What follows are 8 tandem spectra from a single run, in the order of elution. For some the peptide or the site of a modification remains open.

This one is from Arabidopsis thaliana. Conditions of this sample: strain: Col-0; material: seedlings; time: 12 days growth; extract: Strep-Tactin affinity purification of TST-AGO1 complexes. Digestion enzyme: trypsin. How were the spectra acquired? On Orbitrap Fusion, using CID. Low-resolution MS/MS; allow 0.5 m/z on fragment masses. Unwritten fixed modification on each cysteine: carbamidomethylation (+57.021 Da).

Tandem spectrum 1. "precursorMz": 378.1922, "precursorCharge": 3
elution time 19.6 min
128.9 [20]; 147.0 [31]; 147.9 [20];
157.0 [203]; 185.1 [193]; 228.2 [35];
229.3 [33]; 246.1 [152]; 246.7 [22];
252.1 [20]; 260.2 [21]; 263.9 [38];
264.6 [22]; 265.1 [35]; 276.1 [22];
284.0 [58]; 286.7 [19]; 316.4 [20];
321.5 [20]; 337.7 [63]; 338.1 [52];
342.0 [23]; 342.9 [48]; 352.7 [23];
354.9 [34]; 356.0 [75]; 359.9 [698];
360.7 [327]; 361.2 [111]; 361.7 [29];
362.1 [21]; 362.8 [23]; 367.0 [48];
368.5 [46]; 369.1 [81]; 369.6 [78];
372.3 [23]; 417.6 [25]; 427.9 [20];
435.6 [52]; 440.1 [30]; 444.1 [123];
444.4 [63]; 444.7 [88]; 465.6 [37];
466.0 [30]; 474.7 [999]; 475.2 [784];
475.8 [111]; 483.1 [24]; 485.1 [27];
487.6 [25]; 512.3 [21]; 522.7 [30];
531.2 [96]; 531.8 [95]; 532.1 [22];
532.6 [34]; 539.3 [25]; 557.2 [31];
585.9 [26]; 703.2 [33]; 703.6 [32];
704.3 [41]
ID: AIDRGSGDDVK
Chance of being right: 0.99
Competing matches: none
Chemical formula: C45H77N15O19
Ions assigned: y(9)²⁺ 474.7 | a(2) 157.0 | b(2) 185.1 | y(2) 246.1 | b(9)²⁺ 444.1 | y(3) 361.2 | y(10)²⁺ 531.2 | y(1) 147.0

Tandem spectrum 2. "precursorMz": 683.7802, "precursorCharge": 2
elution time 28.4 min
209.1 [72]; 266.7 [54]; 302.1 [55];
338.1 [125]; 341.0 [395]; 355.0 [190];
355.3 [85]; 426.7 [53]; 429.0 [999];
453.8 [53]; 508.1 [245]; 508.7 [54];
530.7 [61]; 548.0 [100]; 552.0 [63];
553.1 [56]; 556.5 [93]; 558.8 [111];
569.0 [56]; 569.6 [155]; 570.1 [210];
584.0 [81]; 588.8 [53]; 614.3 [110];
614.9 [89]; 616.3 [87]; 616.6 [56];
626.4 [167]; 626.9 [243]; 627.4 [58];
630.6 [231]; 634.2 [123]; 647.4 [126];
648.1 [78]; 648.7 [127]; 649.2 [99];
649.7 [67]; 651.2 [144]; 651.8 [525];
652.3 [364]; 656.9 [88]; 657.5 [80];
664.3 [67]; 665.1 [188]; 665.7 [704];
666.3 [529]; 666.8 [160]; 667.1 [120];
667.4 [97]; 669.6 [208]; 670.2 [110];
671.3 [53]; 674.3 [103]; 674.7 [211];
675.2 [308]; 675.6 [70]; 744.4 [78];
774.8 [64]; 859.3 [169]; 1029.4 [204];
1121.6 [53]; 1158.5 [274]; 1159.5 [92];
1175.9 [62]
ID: AHECVM(+15.99)DGFER
Chance of being right: 0.90
Competing matches: none
Chemical formula: C55H83N17O20S2
Ions assigned: p-H2O²⁺ 675.2 | y(9) 1158.5 | y(4) 508.1 | y(8) 1029.4 | b(7) 859.3 | y(10)²⁺ 648.7 | b(3) 338.1 | y(9) 13C 1159.5 | b(6) 744.4 | b(2) 209.1

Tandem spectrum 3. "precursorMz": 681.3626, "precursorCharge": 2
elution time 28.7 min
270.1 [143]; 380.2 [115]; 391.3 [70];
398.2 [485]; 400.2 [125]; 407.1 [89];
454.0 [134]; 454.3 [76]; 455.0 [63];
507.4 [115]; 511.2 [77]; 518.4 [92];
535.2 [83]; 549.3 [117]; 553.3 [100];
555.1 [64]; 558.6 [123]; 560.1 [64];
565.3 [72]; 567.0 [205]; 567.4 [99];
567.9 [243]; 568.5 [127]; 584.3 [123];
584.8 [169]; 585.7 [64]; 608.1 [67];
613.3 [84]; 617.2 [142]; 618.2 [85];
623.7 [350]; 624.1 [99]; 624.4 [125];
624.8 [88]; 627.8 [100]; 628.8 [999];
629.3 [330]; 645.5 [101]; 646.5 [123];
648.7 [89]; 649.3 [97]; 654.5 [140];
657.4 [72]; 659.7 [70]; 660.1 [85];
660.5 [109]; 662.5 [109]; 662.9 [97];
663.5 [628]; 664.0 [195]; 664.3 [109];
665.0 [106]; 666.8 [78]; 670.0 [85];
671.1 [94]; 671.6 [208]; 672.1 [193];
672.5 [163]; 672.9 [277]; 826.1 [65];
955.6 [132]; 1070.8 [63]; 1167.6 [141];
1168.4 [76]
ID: GHPDPLKGDALNK
Chance of being right: 0.90
Competing matches: none
Chemical formula: C59H96N18O19
Ions assigned: p-H2O²⁺ 672.1 | y(6) or b(6) 617.2 | y(11) 1167.6 | y(9) 955.6 | y(11)²⁺ 584.3 | b(4) 407.1 | y(5) 560.1

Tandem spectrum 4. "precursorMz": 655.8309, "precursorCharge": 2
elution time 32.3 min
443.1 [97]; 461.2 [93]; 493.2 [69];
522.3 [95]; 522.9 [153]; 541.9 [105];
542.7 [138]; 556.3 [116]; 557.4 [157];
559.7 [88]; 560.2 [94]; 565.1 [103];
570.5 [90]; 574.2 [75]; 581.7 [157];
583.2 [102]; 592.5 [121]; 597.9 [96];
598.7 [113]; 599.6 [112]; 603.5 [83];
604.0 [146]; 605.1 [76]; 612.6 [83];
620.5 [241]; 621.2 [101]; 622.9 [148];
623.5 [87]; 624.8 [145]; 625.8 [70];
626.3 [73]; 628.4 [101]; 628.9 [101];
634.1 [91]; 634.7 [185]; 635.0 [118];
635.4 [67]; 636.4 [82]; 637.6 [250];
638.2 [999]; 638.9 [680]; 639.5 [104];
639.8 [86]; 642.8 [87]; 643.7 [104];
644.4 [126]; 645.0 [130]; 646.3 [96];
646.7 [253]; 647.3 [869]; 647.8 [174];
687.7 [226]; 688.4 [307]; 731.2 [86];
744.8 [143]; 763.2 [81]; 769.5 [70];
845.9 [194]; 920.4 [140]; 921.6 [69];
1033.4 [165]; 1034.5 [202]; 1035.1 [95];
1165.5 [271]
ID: GASRFENSAIMK
Chance of being right: 0.90
Competing matches: none
Chemical formula: C55H91N17O18S
Ions assigned: y(10)-NH3 1165.5 | p-H2O²⁺ 646.7 | b(10) 1033.4 | b(9) 920.4 | y(8)-H2O 921.6

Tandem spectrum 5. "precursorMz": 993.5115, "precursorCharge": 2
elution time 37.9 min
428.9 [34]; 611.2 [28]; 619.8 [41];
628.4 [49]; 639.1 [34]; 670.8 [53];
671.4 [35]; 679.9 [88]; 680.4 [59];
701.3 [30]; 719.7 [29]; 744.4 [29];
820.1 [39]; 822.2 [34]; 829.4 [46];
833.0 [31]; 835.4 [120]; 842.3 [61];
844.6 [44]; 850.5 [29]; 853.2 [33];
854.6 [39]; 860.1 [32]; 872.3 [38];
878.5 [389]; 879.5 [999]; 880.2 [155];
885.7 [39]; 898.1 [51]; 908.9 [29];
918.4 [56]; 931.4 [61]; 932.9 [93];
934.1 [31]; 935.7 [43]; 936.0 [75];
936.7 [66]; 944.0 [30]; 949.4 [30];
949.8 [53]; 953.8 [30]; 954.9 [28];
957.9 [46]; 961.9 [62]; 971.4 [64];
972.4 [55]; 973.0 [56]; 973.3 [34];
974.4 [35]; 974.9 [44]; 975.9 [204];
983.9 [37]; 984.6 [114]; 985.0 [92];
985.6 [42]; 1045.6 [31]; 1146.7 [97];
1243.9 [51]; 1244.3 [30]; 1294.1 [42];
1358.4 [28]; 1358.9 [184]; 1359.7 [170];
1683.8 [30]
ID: NIGLDDPDTSEKGLVEKR
Chance of being right: 0.99
Competing matches: none
Chemical formula: C83H140N24O32
Ions assigned: y(16)²⁺ 879.5 | y(12) 1358.9 | y(12) 13C 1359.7 | p-H2O²⁺ 984.6 | y(10) 1146.7 | y(12)²⁺ 679.9 | y(17)²⁺ 936.7 | b(6) 628.4 | y(7) 829.4 | b(8)-H2O 822.2 | y(9) 1045.6 | y(6) 701.3 | b(6)-NH3 611.2

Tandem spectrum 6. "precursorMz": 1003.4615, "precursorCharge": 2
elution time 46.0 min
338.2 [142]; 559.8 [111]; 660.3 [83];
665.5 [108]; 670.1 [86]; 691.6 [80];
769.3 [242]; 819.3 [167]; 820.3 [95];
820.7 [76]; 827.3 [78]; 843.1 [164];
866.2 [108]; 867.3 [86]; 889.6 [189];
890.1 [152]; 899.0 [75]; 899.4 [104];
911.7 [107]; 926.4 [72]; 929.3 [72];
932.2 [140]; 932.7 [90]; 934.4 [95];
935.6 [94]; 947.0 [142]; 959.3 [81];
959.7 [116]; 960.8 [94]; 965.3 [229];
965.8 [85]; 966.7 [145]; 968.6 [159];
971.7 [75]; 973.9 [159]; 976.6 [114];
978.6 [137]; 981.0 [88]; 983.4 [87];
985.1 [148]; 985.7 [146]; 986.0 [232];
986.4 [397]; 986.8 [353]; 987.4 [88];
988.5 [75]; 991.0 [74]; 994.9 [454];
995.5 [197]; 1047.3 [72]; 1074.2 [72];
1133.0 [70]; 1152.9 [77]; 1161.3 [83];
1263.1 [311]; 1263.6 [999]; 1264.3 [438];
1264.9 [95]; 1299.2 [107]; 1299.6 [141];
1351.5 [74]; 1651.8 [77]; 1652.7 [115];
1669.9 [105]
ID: QLLDDASTDIDQHTDYR
Chance of being right: 0.99
Competing matches: none
Chemical formula: C83H128N24O34
Ions assigned: y(10) 1263.6 | y(6) 819.3 | y(2) or b(3)-NH3 338.2 | b(9) 959.7 | y(6) 13C 820.3 | y(7) 934.4 | b(8)-NH3 827.3 | y(8) 1047.3

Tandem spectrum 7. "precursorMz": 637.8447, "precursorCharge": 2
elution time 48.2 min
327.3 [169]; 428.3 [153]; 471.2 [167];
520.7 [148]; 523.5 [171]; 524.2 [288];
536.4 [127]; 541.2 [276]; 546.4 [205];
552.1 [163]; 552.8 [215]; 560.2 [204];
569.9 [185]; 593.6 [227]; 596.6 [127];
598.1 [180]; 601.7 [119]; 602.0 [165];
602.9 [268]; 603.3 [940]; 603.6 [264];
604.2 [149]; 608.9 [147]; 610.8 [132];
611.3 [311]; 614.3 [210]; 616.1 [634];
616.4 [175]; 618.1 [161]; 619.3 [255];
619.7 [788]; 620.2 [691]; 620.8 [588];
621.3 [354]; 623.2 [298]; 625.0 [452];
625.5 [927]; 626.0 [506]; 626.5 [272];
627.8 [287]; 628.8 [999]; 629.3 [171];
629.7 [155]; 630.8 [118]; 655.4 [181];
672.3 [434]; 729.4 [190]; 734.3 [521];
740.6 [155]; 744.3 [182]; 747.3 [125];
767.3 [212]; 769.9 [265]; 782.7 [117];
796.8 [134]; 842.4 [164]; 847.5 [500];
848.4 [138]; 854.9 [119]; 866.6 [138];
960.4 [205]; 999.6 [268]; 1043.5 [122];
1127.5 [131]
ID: SNILLMGPTGSGK
Chance of being right: 0.90
Competing matches: none
Chemical formula: C54H95N15O18S
Ions assigned: p-H2O²⁺ 628.8 | y(7) 603.3 | y(8) 734.3 | y(9) 847.5 | b(6) 672.3 | b(5)-NH3 524.2 | b(5) 541.2 | y(6) 546.4 | y(10) 960.4 | b(7) 729.4 | b(6)-NH3 655.4 | b(4) 428.3 | y(9) 13C 848.4

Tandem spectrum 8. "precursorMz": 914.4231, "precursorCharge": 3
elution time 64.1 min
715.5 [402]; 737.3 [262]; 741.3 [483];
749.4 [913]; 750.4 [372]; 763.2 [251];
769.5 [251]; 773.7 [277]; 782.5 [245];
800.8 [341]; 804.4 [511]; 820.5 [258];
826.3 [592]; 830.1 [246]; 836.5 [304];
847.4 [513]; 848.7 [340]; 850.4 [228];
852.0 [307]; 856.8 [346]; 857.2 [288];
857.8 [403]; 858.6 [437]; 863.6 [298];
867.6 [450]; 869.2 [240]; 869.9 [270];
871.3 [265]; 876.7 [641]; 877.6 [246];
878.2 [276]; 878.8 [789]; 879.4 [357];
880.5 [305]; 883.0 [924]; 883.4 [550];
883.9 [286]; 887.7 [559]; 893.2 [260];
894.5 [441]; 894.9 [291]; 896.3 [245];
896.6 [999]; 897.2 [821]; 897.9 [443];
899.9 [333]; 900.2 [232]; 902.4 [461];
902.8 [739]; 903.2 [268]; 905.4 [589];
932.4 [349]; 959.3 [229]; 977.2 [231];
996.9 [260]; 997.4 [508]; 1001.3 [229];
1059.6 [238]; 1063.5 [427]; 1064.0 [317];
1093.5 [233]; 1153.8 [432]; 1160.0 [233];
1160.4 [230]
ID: LADCSSTDPEVSEIFIVEGDSAGGSAK
Chance of being right: 0.60
Competing matches: something else [0.40]
Ions assigned: b(16)²⁺ 883.0 | y(9) 749.4 | b(15)²⁺ 826.3 | y(9) 13C 750.4 | b(17)²⁺ 932.4 | b(8) 850.4